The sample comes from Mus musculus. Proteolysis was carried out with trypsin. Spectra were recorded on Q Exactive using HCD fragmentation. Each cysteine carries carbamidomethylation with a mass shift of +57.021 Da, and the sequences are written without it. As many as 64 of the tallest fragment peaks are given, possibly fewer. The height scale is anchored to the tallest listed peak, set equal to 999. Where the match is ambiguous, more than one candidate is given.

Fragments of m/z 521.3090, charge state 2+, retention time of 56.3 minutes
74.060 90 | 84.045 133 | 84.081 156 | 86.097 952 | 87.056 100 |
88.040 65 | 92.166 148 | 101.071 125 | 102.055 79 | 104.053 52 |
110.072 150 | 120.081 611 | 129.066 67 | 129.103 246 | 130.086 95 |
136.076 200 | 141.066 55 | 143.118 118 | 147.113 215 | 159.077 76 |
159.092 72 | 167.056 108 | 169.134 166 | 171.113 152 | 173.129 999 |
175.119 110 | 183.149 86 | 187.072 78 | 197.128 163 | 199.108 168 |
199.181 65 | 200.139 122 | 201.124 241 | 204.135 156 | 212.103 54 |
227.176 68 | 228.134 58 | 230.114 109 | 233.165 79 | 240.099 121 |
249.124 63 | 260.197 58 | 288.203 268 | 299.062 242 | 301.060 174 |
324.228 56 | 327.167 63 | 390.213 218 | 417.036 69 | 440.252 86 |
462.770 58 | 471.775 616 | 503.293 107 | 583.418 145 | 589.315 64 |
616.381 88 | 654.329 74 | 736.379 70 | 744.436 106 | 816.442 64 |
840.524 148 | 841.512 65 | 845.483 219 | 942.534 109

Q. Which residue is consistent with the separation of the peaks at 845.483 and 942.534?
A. Gap: 97.051 | Match: proline (P) | Residue mass: 97.053

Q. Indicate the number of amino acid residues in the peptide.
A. Residues: 9.

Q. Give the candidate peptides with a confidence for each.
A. VPTQIIWGK
Reliability: very strong, 99%

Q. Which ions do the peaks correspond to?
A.
- 74.060: imm. T
- 84.045: imm. Q-NH3
- 84.081: imm. K-NH3
- 86.097: imm. L/I
- 101.071: imm. Q
- 129.103: y1-H2O
- 130.086: y1-NH3
- 147.113: y1
- 159.092: imm. W
- 169.134: a2
- 197.128: b2
- 204.135: y2
- 327.167: internal-PTQ
- 390.213: y3
- 440.252: internal-PTQI
- 462.770: y8-H2O++
- 471.775: y8++
- 503.293: y4
- 616.381: y5
- 744.436: y6
- 845.483: y7
- 942.534: y8

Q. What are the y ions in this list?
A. y1, y2, y3, y4, y5, y6, y7 and y8.